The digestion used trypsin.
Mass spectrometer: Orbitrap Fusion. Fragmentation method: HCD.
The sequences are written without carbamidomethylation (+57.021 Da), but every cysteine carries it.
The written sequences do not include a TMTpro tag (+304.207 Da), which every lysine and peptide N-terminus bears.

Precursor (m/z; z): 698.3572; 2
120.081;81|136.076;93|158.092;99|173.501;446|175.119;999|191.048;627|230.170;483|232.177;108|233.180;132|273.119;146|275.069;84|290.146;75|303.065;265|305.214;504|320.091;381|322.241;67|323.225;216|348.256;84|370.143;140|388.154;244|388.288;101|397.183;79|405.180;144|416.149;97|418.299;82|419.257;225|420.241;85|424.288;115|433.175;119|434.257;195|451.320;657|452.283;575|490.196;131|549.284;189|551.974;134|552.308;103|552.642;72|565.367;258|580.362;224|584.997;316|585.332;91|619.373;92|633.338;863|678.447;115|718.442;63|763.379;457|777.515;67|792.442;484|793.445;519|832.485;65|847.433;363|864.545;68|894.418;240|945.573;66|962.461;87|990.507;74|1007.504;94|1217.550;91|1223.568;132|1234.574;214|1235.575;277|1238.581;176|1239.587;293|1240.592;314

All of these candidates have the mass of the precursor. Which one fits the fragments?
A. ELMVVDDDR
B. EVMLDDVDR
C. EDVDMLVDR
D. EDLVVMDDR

C, which is EDVDMLVDR.

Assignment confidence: very high
Peaks accounted for:
y1-NH3: 158.092
y1: 175.119
y2-NH3: 273.119
y2: 290.146
intact tag: 305.214
b1: 434.257
b2: 549.284
y5: 633.338
b4: 763.379
y7: 847.433
b5: 894.418
y8: 962.461
b6: 1007.504